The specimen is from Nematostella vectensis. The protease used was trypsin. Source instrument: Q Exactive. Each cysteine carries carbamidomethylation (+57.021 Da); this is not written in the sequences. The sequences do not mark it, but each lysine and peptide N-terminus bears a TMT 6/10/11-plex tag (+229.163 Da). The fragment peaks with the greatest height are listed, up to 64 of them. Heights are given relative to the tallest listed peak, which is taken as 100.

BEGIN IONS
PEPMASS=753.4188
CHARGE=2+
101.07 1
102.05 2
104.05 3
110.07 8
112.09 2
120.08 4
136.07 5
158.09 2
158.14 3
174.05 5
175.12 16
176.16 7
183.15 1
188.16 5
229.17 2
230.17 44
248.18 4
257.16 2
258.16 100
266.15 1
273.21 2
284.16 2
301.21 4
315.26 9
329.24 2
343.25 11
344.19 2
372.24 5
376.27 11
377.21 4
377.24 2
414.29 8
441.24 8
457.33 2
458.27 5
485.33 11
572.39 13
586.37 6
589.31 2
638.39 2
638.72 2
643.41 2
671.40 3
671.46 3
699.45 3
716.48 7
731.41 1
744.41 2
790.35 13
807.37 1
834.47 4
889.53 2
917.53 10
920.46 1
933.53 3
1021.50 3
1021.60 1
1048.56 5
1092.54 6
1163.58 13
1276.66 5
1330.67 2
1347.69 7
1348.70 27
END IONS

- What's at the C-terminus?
  Arginine, i.e. R.

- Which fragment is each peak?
  175.12  y(1) +R
458.27  y(4) +PSV
589.31  y(5) +M
807.37  y(6) +W(+31.99)
920.46  y(7) +L
1021.50  y(8) +T
1092.54  y(9) +A
1163.58  y(10) +A
343.25  b(1) +L
414.29  b(2) +A
485.33  b(3) +A
586.37  b(4) +T
699.45  b(5) +L
917.53  b(6) +W(+31.99)
1048.56  b(7) +M
158.09  y(1)-NH3
257.16  y(2)-NH3
344.19  y(3)-NH3
441.24  y(4)-NH3
790.35  y(6)-NH3
315.26  a(1)
457.33  a(3)
671.46  a(5)
889.53  a(6)
744.41  parent-H2O^2
266.15  PSV-H2O internal
284.16  PSV internal
104.05  immonium M
112.09  immonium R-NH3
230.17  whole tag

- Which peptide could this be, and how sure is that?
  LAATLW(+31.99)MPSVR
Confidence: 90%
Alternative assignments: none

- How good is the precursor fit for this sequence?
  Calc. m/z 753.4210, error -2.9 ppm.

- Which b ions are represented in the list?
  b1, b2, b3, b4, b5, b6 and b7.